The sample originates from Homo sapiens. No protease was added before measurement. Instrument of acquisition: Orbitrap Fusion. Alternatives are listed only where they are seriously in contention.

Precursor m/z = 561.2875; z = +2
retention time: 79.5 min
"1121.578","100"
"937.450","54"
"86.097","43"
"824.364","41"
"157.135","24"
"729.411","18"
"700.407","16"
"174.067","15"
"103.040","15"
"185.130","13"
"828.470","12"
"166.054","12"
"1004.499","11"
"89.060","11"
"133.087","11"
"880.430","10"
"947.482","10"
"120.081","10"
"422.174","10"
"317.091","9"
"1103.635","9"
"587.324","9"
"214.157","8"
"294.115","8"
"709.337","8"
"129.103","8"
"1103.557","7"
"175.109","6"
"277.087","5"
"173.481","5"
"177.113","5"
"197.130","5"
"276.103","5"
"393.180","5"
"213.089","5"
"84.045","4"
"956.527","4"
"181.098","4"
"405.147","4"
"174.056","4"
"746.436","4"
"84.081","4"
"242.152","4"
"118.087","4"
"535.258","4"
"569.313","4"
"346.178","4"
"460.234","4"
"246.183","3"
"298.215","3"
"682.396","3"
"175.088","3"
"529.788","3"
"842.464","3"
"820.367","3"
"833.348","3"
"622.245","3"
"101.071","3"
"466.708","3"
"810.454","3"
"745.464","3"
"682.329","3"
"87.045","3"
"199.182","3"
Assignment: QLPTFLQQM[+15.9949] (prob. 99%)
Elemental formula: C50H80N12O15S; Calculated mass: 1120.5587 Da; Precursor error: +1.6 ppm; Explained intensity: 45%; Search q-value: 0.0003; Observed mass: 1120.560 Da; Residues whose order the peaks leave open: Q1-L2, P3-T4
Marked peaks:
m/z 166.054: y1
m/z 294.115: y2
m/z 422.174: y3
m/z 535.258: y4
m/z 682.329: y5
m/z 880.430: y7
m/z 242.152: b2
m/z 587.324: b5
m/z 700.407: b6
m/z 828.470: b7
m/z 956.527: b8
m/z 276.103: y2-H2O
m/z 277.087: y2-NH3
m/z 405.147: y3-NH3
m/z 569.313: b5-H2O
m/z 682.396: b6-H2O
m/z 810.454: b7-H2O
m/z 101.071: a1
m/z 214.157: a2
m/z 1121.578: precursor
m/z 346.178: int PTF
m/z 84.045: immonium Q-NH3
m/z 86.097: immonium L/I
m/z 120.081: immonium F